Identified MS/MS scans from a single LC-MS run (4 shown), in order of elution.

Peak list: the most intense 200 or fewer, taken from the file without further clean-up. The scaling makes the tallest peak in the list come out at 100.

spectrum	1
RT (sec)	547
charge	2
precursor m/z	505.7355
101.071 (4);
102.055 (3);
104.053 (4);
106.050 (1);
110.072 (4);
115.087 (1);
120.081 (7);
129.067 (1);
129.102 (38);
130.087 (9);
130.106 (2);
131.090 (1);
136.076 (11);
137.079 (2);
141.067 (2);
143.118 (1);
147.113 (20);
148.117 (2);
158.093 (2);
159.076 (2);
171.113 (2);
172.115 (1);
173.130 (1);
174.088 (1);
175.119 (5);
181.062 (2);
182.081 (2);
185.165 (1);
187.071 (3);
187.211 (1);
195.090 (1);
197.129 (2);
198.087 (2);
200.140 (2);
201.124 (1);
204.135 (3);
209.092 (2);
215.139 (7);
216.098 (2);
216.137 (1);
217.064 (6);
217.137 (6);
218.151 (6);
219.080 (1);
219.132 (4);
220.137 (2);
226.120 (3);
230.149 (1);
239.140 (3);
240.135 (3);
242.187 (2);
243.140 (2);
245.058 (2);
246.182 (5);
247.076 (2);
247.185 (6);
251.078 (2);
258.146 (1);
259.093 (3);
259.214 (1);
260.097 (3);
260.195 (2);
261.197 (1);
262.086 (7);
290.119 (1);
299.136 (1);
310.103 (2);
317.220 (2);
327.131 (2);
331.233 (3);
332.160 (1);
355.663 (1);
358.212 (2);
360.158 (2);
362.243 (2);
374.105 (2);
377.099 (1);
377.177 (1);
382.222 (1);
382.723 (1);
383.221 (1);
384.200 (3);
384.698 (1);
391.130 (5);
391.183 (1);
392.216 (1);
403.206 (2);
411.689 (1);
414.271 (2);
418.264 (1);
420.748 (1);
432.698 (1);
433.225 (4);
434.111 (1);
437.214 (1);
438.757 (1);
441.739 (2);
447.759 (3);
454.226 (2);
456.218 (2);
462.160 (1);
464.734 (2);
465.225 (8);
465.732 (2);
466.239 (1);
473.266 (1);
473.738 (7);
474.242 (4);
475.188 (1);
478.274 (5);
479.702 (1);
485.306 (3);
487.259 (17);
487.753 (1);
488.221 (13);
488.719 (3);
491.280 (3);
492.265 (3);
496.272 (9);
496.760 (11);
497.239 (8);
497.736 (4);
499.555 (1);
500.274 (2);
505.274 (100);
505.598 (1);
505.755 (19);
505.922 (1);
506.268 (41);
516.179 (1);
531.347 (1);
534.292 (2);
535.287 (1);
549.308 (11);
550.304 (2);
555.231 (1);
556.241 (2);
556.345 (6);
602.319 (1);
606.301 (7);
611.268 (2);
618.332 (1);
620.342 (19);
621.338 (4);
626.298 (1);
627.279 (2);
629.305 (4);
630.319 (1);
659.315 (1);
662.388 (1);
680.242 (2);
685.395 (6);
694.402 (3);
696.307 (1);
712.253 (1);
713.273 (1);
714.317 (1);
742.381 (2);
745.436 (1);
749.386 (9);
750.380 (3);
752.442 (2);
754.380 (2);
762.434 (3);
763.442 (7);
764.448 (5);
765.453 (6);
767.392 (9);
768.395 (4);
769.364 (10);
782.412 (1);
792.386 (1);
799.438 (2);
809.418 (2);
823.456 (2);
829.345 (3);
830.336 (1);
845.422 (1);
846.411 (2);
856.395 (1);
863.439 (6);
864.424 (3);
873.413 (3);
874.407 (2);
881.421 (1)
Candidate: M(ox)NEAAM(ox)IAK (prob. 99%)
Annotation:
- 102.055: immonium E
- 104.053: immonium M
- 129.102: y1-H2O+
- 130.087: y1-NH3+
- 130.106: y1-H2O+ isotope
- 131.090: y1-NH3+ isotope
- 147.113: y1+
- 148.117: y1+ isotope
- 198.087: b2-CH4SO+
- 200.140: y2-H2O+
- 201.124: y2-NH3+
- 218.151: y2+
- 245.058: b2-NH3+
- 262.086: b2+
- 290.119: internal AAM(ox)
- 327.131: b3-CH4SO+
- 331.233: y3+
- 374.105: b3-NH3+
- 391.130: b3+
- 403.206: internal AAM(ox)I
- 414.271: y4-CH4SO+
- 462.160: b4+
- 473.738: p-CH4SO++
- 474.242: p-CH4SO++ isotope
- 478.274: y4+
- 485.306: y5-CH4SO+
- 516.179: b5-NH3+
- 549.308: y5+
- 556.345: y6-CH4SO+
- 620.342: y6+
- 680.242: b6+
- 749.386: y7+
- 799.438: y8-CH4SO+
- 845.422: y8-H2O+
- 846.411: y8-NH3+
- 863.439: y8+

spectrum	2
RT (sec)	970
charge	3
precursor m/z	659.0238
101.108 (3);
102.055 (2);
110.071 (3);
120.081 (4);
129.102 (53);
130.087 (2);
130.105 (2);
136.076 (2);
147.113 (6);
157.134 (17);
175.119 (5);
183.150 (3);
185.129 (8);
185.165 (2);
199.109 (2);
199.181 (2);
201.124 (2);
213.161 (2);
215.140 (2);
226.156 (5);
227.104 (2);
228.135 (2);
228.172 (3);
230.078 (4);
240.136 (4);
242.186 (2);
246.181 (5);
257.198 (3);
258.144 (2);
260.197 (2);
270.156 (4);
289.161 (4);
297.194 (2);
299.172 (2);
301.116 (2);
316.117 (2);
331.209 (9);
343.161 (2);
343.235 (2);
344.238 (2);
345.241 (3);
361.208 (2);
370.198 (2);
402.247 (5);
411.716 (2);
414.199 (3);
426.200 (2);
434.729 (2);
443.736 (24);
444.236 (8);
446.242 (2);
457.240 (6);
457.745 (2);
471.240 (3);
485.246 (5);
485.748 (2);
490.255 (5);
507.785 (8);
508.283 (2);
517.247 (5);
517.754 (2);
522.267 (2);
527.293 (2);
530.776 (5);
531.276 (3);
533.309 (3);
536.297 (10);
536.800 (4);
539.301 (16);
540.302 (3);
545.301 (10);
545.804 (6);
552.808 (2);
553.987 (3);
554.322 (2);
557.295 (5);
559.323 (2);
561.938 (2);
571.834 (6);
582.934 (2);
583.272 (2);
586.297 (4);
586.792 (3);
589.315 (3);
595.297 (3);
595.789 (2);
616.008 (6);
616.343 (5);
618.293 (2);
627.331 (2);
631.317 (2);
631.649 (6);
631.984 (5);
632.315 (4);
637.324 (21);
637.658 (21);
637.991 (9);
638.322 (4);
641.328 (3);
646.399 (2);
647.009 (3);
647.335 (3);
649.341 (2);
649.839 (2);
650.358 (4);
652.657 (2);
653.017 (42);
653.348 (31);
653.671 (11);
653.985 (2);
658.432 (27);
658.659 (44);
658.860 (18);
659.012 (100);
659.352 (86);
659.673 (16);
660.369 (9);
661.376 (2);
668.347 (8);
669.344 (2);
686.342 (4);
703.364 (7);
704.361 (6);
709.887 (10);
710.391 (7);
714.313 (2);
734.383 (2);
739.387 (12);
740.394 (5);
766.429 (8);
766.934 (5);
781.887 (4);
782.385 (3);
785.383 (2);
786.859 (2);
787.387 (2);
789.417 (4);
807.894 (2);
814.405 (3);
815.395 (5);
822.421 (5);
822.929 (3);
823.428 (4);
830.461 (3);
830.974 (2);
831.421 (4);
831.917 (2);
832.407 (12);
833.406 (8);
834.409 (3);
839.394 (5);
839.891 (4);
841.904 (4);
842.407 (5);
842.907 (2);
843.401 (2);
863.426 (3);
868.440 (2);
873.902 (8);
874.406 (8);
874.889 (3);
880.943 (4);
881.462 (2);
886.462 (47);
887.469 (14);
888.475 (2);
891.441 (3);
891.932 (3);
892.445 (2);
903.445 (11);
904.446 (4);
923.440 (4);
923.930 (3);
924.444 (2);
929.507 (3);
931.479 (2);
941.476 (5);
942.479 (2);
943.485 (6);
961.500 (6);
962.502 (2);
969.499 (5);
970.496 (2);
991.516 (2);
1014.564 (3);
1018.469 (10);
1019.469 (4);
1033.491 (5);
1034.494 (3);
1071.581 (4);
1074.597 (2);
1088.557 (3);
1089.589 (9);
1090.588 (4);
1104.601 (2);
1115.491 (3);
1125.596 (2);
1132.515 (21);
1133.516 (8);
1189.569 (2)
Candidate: EGEKIFEKKPETLDGVR (prob. 99%)
Annotation:
- 101.108: immonium K
- 102.055: a1+
- 120.081: immonium F
- 175.119: y1+
- 316.117: b3+
- 331.209: y3+
- 426.200: b4-H2O+
- 434.729: y8-H2O++
- 443.736: y8++
- 444.236: y8++ isotope
- 446.242: y4+
- 507.785: y9++
- 508.283: y9++ isotope
- 533.309: internal FEKK
- 536.297: b9-H2O++
- 536.800: b9-H2O++ isotope
- 545.301: b9++
- 545.804: b9++ isotope
- 553.987: y14+++
- 554.322: y14+++ isotope
- 557.295: b5+
- 559.323: y5+
- 571.834: y10++
- 616.008: y16+++
- 616.343: y16+++ isotope
- 649.341: b11-H2O++
- 649.839: b11-NH3++
- 653.017: p-H2O+++
- 653.348: p-H2O+++ isotope
- 686.342: b6-H2O+
- 709.887: y12++
- 710.391: y12++ isotope
- 766.429: y13++
- 766.934: y13++ isotope
- 789.417: y7+
- 814.405: b14-NH3++
- 815.395: b7-H2O+
- 886.462: y8+
- 887.469: y8+ isotope
- 888.475: y8+ 2nd isotope
- 943.485: b8-H2O+
- 961.500: b8+
- 962.502: b8+ isotope
- 1014.564: y9+
- 1071.581: b9-H2O+
- 1089.589: b9+
- 1090.588: b9+ isotope
Further peaks fit a co-eluting peptide: VLLKEGPGYNVK (2+, m/z 658.88): y1+ 147.113, b2+ 213.161, y2+ 246.181, y7+ 734.383, y8+ 863.426, y9+ 991.516, y10+ 1104.601

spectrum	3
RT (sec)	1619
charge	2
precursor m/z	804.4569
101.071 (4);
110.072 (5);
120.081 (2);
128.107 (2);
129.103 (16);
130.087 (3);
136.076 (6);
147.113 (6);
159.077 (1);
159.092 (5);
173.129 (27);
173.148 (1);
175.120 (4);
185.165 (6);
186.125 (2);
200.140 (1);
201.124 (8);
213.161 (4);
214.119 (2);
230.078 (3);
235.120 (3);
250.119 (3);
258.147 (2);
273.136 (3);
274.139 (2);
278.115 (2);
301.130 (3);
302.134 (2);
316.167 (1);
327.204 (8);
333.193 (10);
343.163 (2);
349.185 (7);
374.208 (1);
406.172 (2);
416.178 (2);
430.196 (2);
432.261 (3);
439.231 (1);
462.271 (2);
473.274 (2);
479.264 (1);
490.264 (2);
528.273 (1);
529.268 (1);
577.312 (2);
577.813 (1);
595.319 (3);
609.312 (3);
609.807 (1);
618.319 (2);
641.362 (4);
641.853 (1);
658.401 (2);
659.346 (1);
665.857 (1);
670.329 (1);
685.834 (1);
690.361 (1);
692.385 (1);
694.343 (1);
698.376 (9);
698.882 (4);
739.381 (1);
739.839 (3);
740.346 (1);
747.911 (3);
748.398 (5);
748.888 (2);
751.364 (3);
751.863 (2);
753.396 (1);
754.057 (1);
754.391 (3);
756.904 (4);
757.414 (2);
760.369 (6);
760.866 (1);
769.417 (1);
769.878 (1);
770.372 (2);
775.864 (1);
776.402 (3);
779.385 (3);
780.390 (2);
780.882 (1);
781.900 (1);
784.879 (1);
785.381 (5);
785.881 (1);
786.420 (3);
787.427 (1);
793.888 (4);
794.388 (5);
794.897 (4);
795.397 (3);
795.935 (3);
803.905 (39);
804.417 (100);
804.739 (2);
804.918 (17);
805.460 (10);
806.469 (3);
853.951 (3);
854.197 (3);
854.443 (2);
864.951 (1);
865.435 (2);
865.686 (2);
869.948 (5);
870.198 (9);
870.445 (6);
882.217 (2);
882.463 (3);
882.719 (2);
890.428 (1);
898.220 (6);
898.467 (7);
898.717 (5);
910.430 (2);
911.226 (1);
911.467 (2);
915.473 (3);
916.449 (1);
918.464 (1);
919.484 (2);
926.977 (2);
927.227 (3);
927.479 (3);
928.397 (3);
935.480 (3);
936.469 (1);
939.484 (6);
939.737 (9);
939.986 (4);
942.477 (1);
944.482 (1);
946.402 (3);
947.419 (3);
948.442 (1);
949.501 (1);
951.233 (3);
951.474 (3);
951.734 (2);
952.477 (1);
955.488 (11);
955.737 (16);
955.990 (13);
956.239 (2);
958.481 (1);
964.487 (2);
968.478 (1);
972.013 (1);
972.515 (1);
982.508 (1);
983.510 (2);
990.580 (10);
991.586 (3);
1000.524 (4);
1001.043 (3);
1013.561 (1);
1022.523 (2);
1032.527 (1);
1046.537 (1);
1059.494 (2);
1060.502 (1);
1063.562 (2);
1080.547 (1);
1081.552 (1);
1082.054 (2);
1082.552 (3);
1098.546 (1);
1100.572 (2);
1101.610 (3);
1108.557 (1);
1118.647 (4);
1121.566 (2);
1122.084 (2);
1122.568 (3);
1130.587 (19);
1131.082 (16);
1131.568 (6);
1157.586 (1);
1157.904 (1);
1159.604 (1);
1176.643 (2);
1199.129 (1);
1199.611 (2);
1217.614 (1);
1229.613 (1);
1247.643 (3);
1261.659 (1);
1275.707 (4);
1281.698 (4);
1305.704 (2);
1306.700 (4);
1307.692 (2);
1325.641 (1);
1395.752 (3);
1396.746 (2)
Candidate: LVNYQGKPIYVWK (prob. 99%)
Annotation:
- 101.071: immonium Q
- 129.103: y1-H2O+
- 130.087: y1-NH3+
- 136.076: immonium Y
- 147.113: y1+
- 159.092: immonium W
- 185.165: a2+
- 213.161: b2+
- 316.167: y2-NH3+
- 327.204: b3+
- 333.193: y2+
- 374.208: internal PIY
- 406.172: internal NYQ
- 432.261: y3+
- 462.271: a4+
- 473.274: internal PIYV
- 490.264: b4+
- 577.312: y4-H2O+
- 595.319: y4+
- 618.319: b5+
- 641.362: y10++
- 698.376: y11++
- 698.882: y11++ isotope
- 747.911: y12++
- 786.420: b7-NH3+
- 787.427: b7-NH3+ isotope
- 795.935: p-NH3++
- 990.580: y8+
- 991.586: y8+ isotope
- 1101.610: y9-NH3+
- 1118.647: y9+
- 1159.604: b10-NH3+
- 1176.643: b10+
- 1275.707: b11+
- 1281.698: y10+
- 1395.752: y11+
- 1396.746: y11+ isotope

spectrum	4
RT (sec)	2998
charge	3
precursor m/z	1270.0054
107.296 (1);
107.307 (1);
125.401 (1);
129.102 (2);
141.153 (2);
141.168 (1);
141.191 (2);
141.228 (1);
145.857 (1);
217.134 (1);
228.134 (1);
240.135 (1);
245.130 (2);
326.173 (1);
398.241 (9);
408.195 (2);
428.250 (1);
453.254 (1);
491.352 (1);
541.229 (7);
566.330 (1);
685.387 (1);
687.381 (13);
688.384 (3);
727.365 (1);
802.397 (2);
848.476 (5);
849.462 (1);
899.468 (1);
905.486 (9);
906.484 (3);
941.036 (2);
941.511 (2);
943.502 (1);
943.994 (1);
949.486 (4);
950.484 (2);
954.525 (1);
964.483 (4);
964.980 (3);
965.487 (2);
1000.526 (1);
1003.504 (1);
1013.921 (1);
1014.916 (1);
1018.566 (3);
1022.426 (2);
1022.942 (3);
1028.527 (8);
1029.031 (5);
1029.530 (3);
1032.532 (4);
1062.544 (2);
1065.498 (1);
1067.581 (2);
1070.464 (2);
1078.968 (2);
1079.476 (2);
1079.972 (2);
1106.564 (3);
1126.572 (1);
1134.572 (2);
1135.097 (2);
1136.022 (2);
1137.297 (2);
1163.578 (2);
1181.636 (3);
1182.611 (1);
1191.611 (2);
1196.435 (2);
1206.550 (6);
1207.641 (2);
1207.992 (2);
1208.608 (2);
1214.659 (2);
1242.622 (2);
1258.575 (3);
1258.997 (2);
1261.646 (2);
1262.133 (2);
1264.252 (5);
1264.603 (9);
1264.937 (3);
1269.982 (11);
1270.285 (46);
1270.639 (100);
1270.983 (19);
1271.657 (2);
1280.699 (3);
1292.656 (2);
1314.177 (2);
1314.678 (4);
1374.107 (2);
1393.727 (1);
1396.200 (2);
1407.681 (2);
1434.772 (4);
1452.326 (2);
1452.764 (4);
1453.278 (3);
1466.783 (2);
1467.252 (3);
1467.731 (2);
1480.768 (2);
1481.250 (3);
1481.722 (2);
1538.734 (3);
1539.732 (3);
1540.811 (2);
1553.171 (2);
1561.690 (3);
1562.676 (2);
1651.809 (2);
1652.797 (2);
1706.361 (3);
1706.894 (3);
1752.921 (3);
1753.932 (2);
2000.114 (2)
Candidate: MGPEQVEEVAKKMVEEIKPDFIVYIGPNPAAPGPK (prob. 90%)
Annotation:
- 129.102: y1-H2O+
- 240.135: internal PAA
- 398.241: y4+
- 428.250: internal EVAK
- 453.254: y10++
- 848.476: y9+
- 905.486: y10+
- 906.484: y10+ isotope
- 964.483: b17++
- 964.980: b17++ isotope
- 965.487: b17++ 2nd isotope
- 1018.566: y11+
- 1028.527: b18++
- 1029.031: b18++ isotope
- 1029.530: b18++ 2nd isotope
- 1134.572: b20++
- 1181.636: y12+
- 1280.699: y13+
- 1314.177: b23++
- 1314.678: b23++ isotope
- 1480.768: b26++
- 1752.921: y17+
- 1753.932: y17+ isotope

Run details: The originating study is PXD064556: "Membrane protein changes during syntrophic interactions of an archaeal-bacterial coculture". Organisms in this study: Nitratidesulfovibrio vulgaris str. Hildenborough and Methanococcus maripaludis S2. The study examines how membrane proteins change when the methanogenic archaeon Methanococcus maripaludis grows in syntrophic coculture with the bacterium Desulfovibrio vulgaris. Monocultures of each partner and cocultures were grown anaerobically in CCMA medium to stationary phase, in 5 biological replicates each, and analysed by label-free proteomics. Sample conditions: treatment: monoculture; material: whole cells; medium: CCMA medium, anaerobic, 37 °C; time: stationary phase. Digestion: trypsin. The measurements used Orbitrap Exploris 480 as the mass spectrometer and HCD for fragmentation.